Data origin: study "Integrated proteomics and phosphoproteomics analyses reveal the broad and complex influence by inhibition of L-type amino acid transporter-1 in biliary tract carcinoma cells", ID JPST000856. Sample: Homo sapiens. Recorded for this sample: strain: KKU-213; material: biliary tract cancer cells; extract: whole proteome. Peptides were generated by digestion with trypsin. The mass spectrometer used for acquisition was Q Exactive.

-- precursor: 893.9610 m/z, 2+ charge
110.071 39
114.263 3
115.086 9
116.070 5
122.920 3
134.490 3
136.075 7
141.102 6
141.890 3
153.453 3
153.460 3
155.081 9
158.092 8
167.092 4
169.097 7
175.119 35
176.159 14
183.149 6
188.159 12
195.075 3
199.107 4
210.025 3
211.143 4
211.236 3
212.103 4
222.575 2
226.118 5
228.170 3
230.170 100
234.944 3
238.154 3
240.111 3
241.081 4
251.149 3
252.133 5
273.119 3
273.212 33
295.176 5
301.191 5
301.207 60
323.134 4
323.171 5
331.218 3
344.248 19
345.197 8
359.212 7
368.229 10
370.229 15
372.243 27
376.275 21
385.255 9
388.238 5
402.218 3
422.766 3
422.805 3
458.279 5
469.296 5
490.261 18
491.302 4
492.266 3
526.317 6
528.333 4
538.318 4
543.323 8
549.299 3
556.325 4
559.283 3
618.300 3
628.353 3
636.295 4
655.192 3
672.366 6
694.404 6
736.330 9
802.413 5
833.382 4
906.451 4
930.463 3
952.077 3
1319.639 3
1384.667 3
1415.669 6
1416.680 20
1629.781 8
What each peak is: y1 (175.12), y3 (385.26), y5 (543.32), y6 (672.37), y13 (1415.67), b1 (301.21), b2 (372.24), b3 (469.30), b4 (526.32), b6 (694.40), y1-NH3 (158.09), y3-NH3 (368.23), b12-H2O (1384.67), a1 (273.21), a2 (344.25), int. APG (226.12), int. PGP (252.13), int. APGP (323.17), immonium Y (136.08), intact tag (230.17)
Ranking: {"[TMT6plex]-AAPGPAYEEEGTPLR": 0.99}
Modified residues: a TMT 6/10/11-plex tag on the N-terminus; Chemical formula: C76[13C]4H124N19[15N]O26; Monoisotopic mass: 1785.9100 Da; Precursor mass error: -1.4 ppm; Matched intensity: 49%; Backbone bonds with an ion: 9 of 14; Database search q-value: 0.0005; Measured neutral mass: 1785.907 Da